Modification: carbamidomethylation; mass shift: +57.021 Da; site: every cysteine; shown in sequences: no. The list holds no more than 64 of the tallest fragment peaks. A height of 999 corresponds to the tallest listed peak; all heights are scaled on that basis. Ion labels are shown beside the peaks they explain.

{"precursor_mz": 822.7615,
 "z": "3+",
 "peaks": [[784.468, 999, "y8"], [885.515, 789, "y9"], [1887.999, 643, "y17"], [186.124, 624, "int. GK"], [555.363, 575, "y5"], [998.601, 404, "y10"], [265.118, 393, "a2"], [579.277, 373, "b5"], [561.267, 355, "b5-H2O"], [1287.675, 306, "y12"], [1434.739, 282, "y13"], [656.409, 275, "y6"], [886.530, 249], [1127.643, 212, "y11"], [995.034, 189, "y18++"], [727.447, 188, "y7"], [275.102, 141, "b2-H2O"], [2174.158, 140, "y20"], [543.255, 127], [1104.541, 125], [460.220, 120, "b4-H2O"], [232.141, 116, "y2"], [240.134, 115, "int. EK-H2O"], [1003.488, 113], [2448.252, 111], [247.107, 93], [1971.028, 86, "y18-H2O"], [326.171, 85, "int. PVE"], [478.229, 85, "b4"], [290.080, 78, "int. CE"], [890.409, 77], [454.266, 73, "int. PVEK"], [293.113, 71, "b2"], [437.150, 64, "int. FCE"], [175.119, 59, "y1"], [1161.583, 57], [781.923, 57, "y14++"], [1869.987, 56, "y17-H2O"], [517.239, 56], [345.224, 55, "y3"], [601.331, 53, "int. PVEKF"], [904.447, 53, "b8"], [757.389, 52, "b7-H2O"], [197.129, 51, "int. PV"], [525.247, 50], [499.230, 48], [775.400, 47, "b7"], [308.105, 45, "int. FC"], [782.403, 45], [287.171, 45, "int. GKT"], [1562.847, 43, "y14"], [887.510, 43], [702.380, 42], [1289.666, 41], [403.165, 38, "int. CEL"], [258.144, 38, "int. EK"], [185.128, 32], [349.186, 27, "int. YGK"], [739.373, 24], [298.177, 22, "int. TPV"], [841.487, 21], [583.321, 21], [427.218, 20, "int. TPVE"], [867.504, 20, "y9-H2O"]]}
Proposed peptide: EYGKTPVEKFCELTGATPILGR (confidence 99%)
Mods: only the fixed ones
Cleavages seen: 17 of 21
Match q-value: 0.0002
Observed mass: 2465.263 Da

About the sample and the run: Material from Nitrososphaera viennensis EN76 was analysed. Experimental condition: strain: EN76; material: cells; treatment: copper limitation (TETA chelator); time: 13 days; extract: TRIzol protein extract. Digestion protease: trypsin. Spectra were acquired on Q Exactive Plus. Where isotope peaks gave a fragment's charge, it was converted to its singly charged m/z.